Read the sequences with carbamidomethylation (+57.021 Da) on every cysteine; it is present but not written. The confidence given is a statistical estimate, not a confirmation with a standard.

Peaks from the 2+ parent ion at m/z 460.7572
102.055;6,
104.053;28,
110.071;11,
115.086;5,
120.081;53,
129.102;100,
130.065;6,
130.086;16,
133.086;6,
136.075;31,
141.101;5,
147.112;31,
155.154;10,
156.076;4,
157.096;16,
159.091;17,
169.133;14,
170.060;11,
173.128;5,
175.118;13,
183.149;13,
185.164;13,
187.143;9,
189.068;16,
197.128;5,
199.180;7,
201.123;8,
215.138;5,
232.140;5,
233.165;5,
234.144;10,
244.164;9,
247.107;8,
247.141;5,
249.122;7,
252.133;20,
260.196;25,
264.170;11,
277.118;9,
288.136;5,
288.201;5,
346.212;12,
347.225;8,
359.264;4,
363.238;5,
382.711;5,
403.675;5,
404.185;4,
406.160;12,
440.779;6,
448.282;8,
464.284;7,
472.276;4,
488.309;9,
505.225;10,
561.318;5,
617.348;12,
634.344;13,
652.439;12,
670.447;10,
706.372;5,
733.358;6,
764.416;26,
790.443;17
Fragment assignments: 147.11 -> y1, 260.20 -> y2, 359.26 -> y3, 488.31 -> y4, 617.35 -> y5, 764.42 -> y6, 382.71 -> y6++, 157.10 -> b2, 130.09 -> y1-NH3, 129.10 -> a2, 406.16 -> internal FEE, 505.23 -> internal VFEE, 102.06 -> immonium E, 120.08 -> immonium F
Match: GVFEEVIK 99%
Mods: none | Precursor error: -1.8 ppm | Matched intensity: 41% | Bonds covered: 6 of 7

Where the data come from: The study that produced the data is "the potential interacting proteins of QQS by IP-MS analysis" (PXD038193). Species: Arabidopsis thaliana. Sample conditions: material: anthers; time: flower stage 12-15; genotype: wild type; extract: anti-FLAG immunoprecipitation. The digestion used trypsin. Spectra were recorded on LTQ using HCD fragmentation.